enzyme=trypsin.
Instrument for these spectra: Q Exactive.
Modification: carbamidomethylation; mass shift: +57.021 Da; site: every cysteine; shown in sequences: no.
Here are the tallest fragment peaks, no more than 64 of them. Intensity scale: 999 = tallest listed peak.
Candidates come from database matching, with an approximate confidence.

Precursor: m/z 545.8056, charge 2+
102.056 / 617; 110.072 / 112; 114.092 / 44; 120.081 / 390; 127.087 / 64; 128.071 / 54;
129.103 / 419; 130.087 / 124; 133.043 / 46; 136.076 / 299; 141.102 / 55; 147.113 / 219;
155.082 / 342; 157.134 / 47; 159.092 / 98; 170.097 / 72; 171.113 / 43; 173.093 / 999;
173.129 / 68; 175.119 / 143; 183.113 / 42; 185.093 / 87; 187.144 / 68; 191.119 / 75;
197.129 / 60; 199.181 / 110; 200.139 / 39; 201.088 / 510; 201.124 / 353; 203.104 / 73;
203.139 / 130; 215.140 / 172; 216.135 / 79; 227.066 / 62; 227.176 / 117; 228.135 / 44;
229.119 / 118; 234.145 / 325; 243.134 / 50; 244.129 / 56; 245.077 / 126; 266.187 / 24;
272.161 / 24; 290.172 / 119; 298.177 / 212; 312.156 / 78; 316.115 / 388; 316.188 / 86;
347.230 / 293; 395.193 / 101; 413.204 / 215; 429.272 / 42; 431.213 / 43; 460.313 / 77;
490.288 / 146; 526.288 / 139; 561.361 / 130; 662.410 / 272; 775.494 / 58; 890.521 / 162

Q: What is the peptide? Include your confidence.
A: AEDITTILSK
P(correct): 99%
Alternative assignments: none found

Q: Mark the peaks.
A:
m/z 147.113: y1+
m/z 234.145: y2+
m/z 347.230: y3+
m/z 460.313: y4+
m/z 561.361: y5+
m/z 662.410: y6+
m/z 775.494: y7+
m/z 890.521: y8+
m/z 201.088: b2+
m/z 316.115: b3+
m/z 129.103: y1-H2O+
m/z 130.087: y1-NH3+
m/z 216.135: y2-H2O+
m/z 173.093: a2+
m/z 298.177: internal ITT-H2O
m/z 316.188: internal ITT
m/z 429.272: internal ITTI
m/z 431.213: internal DITT
m/z 102.056: imm. E